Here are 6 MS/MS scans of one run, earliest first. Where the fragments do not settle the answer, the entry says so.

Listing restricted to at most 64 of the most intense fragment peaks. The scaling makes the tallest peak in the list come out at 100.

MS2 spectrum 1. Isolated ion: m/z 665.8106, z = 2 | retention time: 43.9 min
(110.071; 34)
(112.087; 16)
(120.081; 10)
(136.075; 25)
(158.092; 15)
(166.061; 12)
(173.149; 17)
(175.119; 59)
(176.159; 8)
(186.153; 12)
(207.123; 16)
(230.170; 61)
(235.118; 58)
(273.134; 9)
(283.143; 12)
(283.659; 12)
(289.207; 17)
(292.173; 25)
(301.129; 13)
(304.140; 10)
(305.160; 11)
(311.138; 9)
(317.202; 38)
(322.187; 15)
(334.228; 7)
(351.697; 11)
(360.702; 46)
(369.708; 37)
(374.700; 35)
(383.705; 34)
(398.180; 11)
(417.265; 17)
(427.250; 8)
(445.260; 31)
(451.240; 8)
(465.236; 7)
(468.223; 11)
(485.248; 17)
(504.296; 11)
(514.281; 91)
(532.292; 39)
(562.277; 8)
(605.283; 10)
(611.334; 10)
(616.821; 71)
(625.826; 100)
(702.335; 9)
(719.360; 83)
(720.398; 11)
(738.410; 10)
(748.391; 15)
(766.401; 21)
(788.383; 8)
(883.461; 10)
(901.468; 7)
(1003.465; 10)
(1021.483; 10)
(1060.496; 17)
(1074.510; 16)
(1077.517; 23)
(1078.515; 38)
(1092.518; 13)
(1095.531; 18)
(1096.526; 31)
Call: (tmt)-SQS(ph)PHYFR
Estimated probability: 0.99
Could also be: none
PTMs: a TMT 6/10/11-plex tag on the N-terminus and phosphorylation on S3; Monoisotopic mass: 1329.6070 Da; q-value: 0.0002; Neutral mass: 1329.607 Da
Assigned peaks:
(110.071; 34) imm. H
(112.087; 16) imm. R-NH3
(120.081; 10) imm. F
(136.075; 25) imm. Y
(158.092; 15) y1-NH3
(166.061; 12) ?
(173.149; 17) ?
(175.119; 59) y1
(176.159; 8) ?
(186.153; 12) ?
(207.123; 16) int PH-CO
(230.170; 61) intact tag
(235.118; 58) int PH
(273.134; 9) int HY-CO
(283.143; 12) int YF-CO
(283.659; 12) ?
(289.207; 17) a1
(292.173; 25) ?
(301.129; 13) int HY
(304.140; 10) ?
(305.160; 11) y2-NH3
(311.138; 9) int YF
(317.202; 38) b1
(322.187; 15) y2
(334.228; 7) ?
(351.697; 11) ?
(360.702; 46) ?
(369.708; 37) ?
(374.700; 35) b5-H3PO4^2
(383.705; 34) ?
(398.180; 11) int PHY
(417.265; 17) a2
(427.250; 8) b2-H2O
(445.260; 31) b2
(451.240; 8) ?
(465.236; 7) ?
(468.223; 11) y3-NH3
(485.248; 17) y3
(504.296; 11) ?
(514.281; 91) b3-H3PO4
(532.292; 39) ?
(562.277; 8) ?
(605.283; 10) y4-NH3
(611.334; 10) b4-H3PO4
(616.821; 71) p-H3PO4^2
(625.826; 100) ?
(702.335; 9) y5-NH3
(719.360; 83) y5
(720.398; 11) ?
(738.410; 10) ?
(748.391; 15) b5-H3PO4
(766.401; 21) ?
(788.383; 8) y6-H3PO4
(883.461; 10) ?
(901.468; 7) ?
(1003.465; 10) ?
(1021.483; 10) ?
(1060.496; 17) ?
(1074.510; 16) ?
(1077.517; 23) ?
(1078.515; 38) ?
(1092.518; 13) ?
(1095.531; 18) ?
(1096.526; 31) ?

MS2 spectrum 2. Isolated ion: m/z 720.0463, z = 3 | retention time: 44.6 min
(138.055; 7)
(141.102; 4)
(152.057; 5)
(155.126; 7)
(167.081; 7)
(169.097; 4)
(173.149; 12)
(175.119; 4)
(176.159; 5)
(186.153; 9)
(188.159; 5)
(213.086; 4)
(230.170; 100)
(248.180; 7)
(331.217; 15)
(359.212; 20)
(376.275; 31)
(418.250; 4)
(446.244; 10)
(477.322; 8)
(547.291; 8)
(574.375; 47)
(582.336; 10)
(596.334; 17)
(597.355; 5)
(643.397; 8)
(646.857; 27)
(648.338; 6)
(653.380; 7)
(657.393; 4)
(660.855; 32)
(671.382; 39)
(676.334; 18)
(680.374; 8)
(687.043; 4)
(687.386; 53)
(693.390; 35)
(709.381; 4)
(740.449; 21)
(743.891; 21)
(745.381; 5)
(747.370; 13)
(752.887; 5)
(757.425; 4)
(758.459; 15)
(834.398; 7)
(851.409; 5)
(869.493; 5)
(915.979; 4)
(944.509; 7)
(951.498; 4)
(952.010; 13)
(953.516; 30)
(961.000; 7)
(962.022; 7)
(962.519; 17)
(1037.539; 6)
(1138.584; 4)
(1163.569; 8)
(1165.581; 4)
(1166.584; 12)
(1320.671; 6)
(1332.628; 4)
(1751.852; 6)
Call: (tmt)-ESTEASK(tmt)EPS(ph)PTK(tmt)
Estimated probability: 0.99
Could also be: none
PTMs: a TMT 6/10/11-plex tag on the N-terminus, a TMT 6/10/11-plex tag on K7, phosphorylation on S10 and a TMT 6/10/11-plex tag on K13; Monoisotopic mass: 2157.1175 Da; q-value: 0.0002; Neutral mass: 2157.117 Da
Assigned peaks:
(138.055; 7) ?
(141.102; 4) ?
(152.057; 5) ?
(155.126; 7) ?
(167.081; 7) ?
(169.097; 4) ?
(173.149; 12) ?
(175.119; 4) ?
(176.159; 5) ?
(186.153; 9) ?
(188.159; 5) ?
(213.086; 4) ?
(230.170; 100) intact tag
(248.180; 7) ?
(331.217; 15) a1
(359.212; 20) b1
(376.275; 31) y1
(418.250; 4) a2
(446.244; 10) b2
(477.322; 8) y2
(547.291; 8) b3
(574.375; 47) y3
(582.336; 10) ?
(596.334; 17) b7^2
(597.355; 5) ?
(643.397; 8) y4-H3PO4
(646.857; 27) ?
(648.338; 6) a4
(653.380; 7) ?
(657.393; 4) y8-H3PO4^2
(660.855; 32) b8^2
(671.382; 39) ?
(676.334; 18) b4
(680.374; 8) ?
(687.043; 4) ?
(687.386; 53) p-H3PO4^3
(693.390; 35) ?
(709.381; 4) b9^2
(740.449; 21) y5-H3PO4
(743.891; 21) b10-H3PO4^2
(745.381; 5) ?
(747.370; 13) b5
(752.887; 5) ?
(757.425; 4) ?
(758.459; 15) ?
(834.398; 7) b6
(851.409; 5) ?
(869.493; 5) y6-H3PO4
(915.979; 4) ?
(944.509; 7) ?
(951.498; 4) ?
(952.010; 13) ?
(953.516; 30) ?
(961.000; 7) ?
(962.022; 7) ?
(962.519; 17) ?
(1037.539; 6) ?
(1138.584; 4) ?
(1163.569; 8) ?
(1165.581; 4) ?
(1166.584; 12) ?
(1320.671; 6) ?
(1332.628; 4) ?
(1751.852; 6) ?

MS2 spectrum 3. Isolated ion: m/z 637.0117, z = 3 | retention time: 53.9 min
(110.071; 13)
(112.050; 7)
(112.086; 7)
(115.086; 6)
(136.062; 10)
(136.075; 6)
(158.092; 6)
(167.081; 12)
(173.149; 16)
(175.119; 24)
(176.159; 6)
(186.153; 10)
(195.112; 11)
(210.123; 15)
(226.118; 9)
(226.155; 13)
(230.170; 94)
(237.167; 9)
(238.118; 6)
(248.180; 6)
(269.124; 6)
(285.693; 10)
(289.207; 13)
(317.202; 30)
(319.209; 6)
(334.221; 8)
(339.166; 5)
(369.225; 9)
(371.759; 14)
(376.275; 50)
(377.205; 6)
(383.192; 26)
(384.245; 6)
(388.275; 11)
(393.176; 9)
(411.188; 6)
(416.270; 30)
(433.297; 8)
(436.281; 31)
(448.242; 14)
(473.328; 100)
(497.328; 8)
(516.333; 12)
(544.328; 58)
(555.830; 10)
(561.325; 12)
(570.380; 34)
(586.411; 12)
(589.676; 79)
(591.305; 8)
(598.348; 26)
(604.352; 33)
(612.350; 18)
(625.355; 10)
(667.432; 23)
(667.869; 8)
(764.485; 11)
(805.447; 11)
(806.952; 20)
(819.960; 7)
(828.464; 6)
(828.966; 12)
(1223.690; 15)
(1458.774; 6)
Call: (tmt)-SVQPTS(ph)EERIPK(tmt)
Estimated probability: 0.50
Could also be: (tmt)-SVQPT(ph)SEERIPK(tmt) [0.45]
Neutral mass: 1908.013 Da
Assigned peaks for the first candidate:
(110.071; 13) ?
(112.050; 7) ?
(112.086; 7) imm. R-NH3
(115.086; 6) ?
(136.062; 10) ?
(136.075; 6) ?
(158.092; 6) ?
(167.081; 12) ?
(173.149; 16) ?
(175.119; 24) ?
(176.159; 6) ?
(186.153; 10) ?
(195.112; 11) ?
(210.123; 15) ?
(226.118; 9) ?
(226.155; 13) ?
(230.170; 94) intact tag
(237.167; 9) y2^2
(238.118; 6) ?
(248.180; 6) ?
(269.124; 6) ?
(285.693; 10) ?
(289.207; 13) a1
(317.202; 30) b1
(319.209; 6) ?
(334.221; 8) ?
(339.166; 5) ?
(369.225; 9) ?
(371.759; 14) y4^2
(376.275; 50) y1
(377.205; 6) ?
(383.192; 26) ?
(384.245; 6) ?
(388.275; 11) a2
(393.176; 9) ?
(411.188; 6) ?
(416.270; 30) b2
(433.297; 8) ?
(436.281; 31) y5^2
(448.242; 14) ?
(473.328; 100) y2
(497.328; 8) ?
(516.333; 12) a3
(544.328; 58) b3
(555.830; 10) ?
(561.325; 12) ?
(570.380; 34) ?
(586.411; 12) y3
(589.676; 79) ?
(591.305; 8) ?
(598.348; 26) ?
(604.352; 33) p-H3PO4^3
(612.350; 18) ?
(625.355; 10) ?
(667.432; 23) ?
(667.869; 8) ?
(764.485; 11) ?
(805.447; 11) ?
(806.952; 20) ?
(819.960; 7) ?
(828.464; 6) ?
(828.966; 12) ?
(1223.690; 15) ?
(1458.774; 6) ?

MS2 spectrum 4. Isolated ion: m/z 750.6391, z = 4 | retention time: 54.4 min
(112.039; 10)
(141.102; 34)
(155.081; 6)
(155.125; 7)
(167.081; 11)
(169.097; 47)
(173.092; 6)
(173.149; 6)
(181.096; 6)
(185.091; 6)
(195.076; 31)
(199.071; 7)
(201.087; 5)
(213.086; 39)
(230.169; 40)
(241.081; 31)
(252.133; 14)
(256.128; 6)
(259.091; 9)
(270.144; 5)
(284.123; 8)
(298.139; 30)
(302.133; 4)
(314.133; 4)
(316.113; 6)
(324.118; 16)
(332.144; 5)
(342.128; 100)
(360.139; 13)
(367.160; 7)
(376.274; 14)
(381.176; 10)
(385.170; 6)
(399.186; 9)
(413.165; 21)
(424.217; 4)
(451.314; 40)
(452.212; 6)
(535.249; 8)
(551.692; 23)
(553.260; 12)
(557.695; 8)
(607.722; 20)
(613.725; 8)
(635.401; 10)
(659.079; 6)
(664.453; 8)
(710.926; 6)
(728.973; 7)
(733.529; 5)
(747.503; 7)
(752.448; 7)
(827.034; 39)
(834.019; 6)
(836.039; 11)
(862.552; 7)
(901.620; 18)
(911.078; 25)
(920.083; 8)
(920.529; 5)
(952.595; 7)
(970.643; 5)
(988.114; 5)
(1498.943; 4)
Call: (ac)-SETAPAETAT(ph)PAPVEK(tmt)S(ph)PAK(tmt)K(tmt)
Estimated probability: 0.80
Could also be: (ac)-SETAPAET(ph)ATPAPVEK(tmt)S(ph)PAK(tmt)K(tmt) [0.15]
Neutral mass: 2998.527 Da
Assigned peaks for the first candidate:
(112.039; 10) ?
(141.102; 34) ?
(155.081; 6) ?
(155.125; 7) ?
(167.081; 11) ?
(169.097; 47) ?
(173.092; 6) ?
(173.149; 6) ?
(181.096; 6) ?
(185.091; 6) ?
(195.076; 31) ?
(199.071; 7) ?
(201.087; 5) ?
(213.086; 39) ?
(230.169; 40) intact tag
(241.081; 31) b2-H2O
(252.133; 14) int TAP-H2O
(256.128; 6) ?
(259.091; 9) b2
(270.144; 5) int TAP
(284.123; 8) int ETA-H2O
(298.139; 30) int PAE
(302.133; 4) int ETA
(314.133; 4) ?
(316.113; 6) ?
(324.118; 16) ?
(332.144; 5) a3
(342.128; 100) b3-H2O
(360.139; 13) b3
(367.160; 7) ?
(376.274; 14) y1
(381.176; 10) ?
(385.170; 6) ?
(399.186; 9) int ETAP
(413.165; 21) b4-H2O
(424.217; 4) ?
(451.314; 40) y4^2
(452.212; 6) ?
(535.249; 8) ?
(551.692; 23) ?
(553.260; 12) ?
(557.695; 8) ?
(607.722; 20) ?
(613.725; 8) ?
(635.401; 10) ?
(659.079; 6) ?
(664.453; 8) y6-H3PO4^2
(710.926; 6) ?
(728.973; 7) y7-H3PO4^2
(733.529; 5) y2
(747.503; 7) ?
(752.448; 7) ?
(827.034; 39) y9-H3PO4^2
(834.019; 6) ?
(836.039; 11) ?
(862.552; 7) y10-H3PO4^2
(901.620; 18) y4
(911.078; 25) y11-H3PO4^2
(920.083; 8) ?
(920.529; 5) ?
(952.595; 7) ?
(970.643; 5) y5-H3PO4
(988.114; 5) ?
(1498.943; 4) ?

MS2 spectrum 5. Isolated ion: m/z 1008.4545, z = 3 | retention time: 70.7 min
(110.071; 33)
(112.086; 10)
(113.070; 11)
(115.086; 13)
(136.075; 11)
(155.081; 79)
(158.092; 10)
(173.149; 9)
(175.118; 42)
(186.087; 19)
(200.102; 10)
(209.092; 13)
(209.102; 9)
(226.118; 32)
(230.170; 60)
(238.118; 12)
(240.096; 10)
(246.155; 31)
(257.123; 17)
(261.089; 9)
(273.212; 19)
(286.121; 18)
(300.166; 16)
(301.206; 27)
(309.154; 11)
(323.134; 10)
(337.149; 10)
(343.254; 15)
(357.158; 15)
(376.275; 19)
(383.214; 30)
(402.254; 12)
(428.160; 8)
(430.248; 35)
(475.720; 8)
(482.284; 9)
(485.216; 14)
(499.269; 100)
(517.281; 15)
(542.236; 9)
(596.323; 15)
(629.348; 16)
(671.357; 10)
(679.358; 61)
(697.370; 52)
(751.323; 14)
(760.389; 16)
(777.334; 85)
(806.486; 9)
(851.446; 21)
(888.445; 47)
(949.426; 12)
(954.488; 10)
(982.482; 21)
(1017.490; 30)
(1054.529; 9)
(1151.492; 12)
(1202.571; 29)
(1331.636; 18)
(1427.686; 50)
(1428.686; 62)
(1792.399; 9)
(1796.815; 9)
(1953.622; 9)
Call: (tmt)-AES(ph)PTPGMAQGMEPGAGQEGAMFVHAR
Estimated probability: 0.60
Could also be: (tmt)-AESPT(ph)PGMAQGMEPGAGQEGAMFVHAR [0.40]
Neutral mass: 3022.342 Da
Assigned peaks for the first candidate:
(110.071; 33) imm. H
(112.086; 10) imm. R-NH3
(113.070; 11) ?
(115.086; 13) ?
(136.075; 11) ?
(155.081; 79) int PG
(158.092; 10) y1-NH3
(173.149; 9) ?
(175.118; 42) y1
(186.087; 19) int QG
(200.102; 10) int AQ
(209.092; 13) ?
(209.102; 9) int HA
(226.118; 32) int PGA
(230.170; 60) intact tag
(238.118; 12) ?
(240.096; 10) ?
(246.155; 31) y2
(257.123; 17) int AQG
(261.089; 9) int ME
(273.212; 19) a1
(286.121; 18) int PGM
(300.166; 16) ?
(301.206; 27) b1
(309.154; 11) ?
(323.134; 10) ?
(337.149; 10) ?
(343.254; 15) ?
(357.158; 15) int PGMA
(376.275; 19) ?
(383.214; 30) y3
(402.254; 12) a2
(428.160; 8) ?
(430.248; 35) b2
(475.720; 8) ?
(482.284; 9) y4
(485.216; 14) int PGMAQ
(499.269; 100) b3-H3PO4
(517.281; 15) ?
(542.236; 9) int PGMAQG
(596.323; 15) b4-H3PO4
(629.348; 16) y5
(671.357; 10) ?
(679.358; 61) ?
(697.370; 52) b5-H3PO4
(751.323; 14) ?
(760.389; 16) y6
(777.334; 85) b5-H2O
(806.486; 9) ?
(851.446; 21) b7-H3PO4
(888.445; 47) y8
(949.426; 12) b7
(954.488; 10) ?
(982.482; 21) b8-H3PO4
(1017.490; 30) y9
(1054.529; 9) ?
(1151.492; 12) b9
(1202.571; 29) y11
(1331.636; 18) ?
(1427.686; 50) y14
(1428.686; 62) y14 isotope
(1792.399; 9) ?
(1796.815; 9) ?
(1953.622; 9) ?

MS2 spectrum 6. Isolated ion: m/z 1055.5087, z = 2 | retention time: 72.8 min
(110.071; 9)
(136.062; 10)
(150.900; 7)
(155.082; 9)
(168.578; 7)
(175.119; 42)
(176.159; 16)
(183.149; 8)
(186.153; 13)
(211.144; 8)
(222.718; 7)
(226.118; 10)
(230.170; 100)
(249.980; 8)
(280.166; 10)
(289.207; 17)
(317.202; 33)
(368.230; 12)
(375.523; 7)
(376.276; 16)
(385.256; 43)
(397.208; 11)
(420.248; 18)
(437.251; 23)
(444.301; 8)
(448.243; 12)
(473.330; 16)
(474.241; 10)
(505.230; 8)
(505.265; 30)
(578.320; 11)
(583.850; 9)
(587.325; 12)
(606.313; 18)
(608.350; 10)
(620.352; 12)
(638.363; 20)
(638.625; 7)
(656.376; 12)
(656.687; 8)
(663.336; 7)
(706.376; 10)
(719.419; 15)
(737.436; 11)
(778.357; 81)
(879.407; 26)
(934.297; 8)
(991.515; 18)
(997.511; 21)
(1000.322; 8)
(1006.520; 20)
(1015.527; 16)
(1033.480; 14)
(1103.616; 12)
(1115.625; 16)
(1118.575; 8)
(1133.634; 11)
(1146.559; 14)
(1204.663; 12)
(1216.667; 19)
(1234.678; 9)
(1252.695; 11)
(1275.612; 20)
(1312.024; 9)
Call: (tmt)-SMGTGDTPGLEVPSS(ph)PLR
Estimated probability: 0.90
Could also be: (tmt)-SMGTGDTPGLEVPS(ph)SPLR [0.05]
PTMs: a TMT 6/10/11-plex tag on the N-terminus and phosphorylation on S15; Monoisotopic mass: 2109.0016 Da; Neutral mass: 2109.003 Da
Assigned peaks for the first candidate:
(110.071; 9) ?
(136.062; 10) ?
(150.900; 7) ?
(155.082; 9) int PG
(168.578; 7) ?
(175.119; 42) y1
(176.159; 16) ?
(183.149; 8) int PL-CO
(186.153; 13) ?
(211.144; 8) int PL
(222.718; 7) ?
(226.118; 10) ?
(230.170; 100) intact tag
(249.980; 8) ?
(280.166; 10) ?
(289.207; 17) a1
(317.202; 33) b1
(368.230; 12) y3-NH3
(375.523; 7) ?
(376.276; 16) ?
(385.256; 43) y3
(397.208; 11) int PGLE
(420.248; 18) a2
(437.251; 23) ?
(444.301; 8) ?
(448.243; 12) b2
(473.330; 16) ?
(474.241; 10) ?
(505.230; 8) ?
(505.265; 30) b3
(578.320; 11) a4
(583.850; 9) ?
(587.325; 12) ?
(606.313; 18) b4
(608.350; 10) ?
(620.352; 12) ?
(638.363; 20) y6-H3PO4
(638.625; 7) ?
(656.376; 12) ?
(656.687; 8) ?
(663.336; 7) b5
(706.376; 10) ?
(719.419; 15) ?
(737.436; 11) y7-H3PO4
(778.357; 81) b6
(879.407; 26) b7
(934.297; 8) ?
(991.515; 18) ?
(997.511; 21) ?
(1000.322; 8) ?
(1006.520; 20) p-H3PO4^2
(1015.527; 16) ?
(1033.480; 14) b9
(1103.616; 12) ?
(1115.625; 16) ?
(1118.575; 8) a10
(1133.634; 11) y11-H3PO4
(1146.559; 14) b10
(1204.663; 12) ?
(1216.667; 19) ?
(1234.678; 9) y12-H3PO4
(1252.695; 11) ?
(1275.612; 20) b11
(1312.024; 9) ?

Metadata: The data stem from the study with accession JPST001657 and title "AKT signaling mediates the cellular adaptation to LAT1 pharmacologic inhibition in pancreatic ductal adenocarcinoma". The biological source of the sample is Homo sapiens. Cell lysates digested, labelled with tandem mass tags, phosphopeptides enriched by immobilized metal affinity chromatography (stepwise elution fractions); LC-MS/MS on a Q Exactive with MS2-based TMT quantitation. For digestion, trypsin was used. Instrument | Q Exactive.